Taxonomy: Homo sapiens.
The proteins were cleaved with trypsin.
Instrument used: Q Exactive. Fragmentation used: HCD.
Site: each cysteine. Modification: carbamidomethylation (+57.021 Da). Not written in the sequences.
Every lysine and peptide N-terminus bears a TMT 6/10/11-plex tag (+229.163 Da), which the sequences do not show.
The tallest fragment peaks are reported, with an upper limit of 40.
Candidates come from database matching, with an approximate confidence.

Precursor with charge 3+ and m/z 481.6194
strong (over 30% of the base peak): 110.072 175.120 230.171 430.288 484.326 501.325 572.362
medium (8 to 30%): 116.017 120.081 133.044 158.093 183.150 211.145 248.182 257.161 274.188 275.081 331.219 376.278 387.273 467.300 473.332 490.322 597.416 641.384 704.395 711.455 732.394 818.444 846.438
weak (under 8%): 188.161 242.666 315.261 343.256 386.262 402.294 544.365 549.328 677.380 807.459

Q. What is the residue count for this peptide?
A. Peptide length = 11 residues.

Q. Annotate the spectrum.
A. y1 at 175.120, y2 at 274.188, y3 at 387.273, y4 at 484.326, y4++ at 242.666, y5 at 597.416, y6 at 711.455, b1 at 331.219, b2 at 430.288, b3 at 501.325, b4 at 572.362, b5 at 732.394, b6 at 846.438, y1-NH3 at 158.093, y2-NH3 at 257.161, y4-NH3 at 467.300, a2 at 402.294, a3 at 473.332, a4 at 544.365, a5 at 704.395, a6 at 818.444, internal LP-CO at 183.150, internal LP at 211.145, internal CN at 275.081, imm(C(cam)) at 133.044, tag ion at 230.171

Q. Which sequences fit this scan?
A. TVAACNLPIVR (confidence 99%)

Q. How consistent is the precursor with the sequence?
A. A theoretical m/z of 481.6165 puts the error at +5.9 ppm.

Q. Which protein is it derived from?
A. Protein AMBP (AMBP, P02760), residues 283 to 293.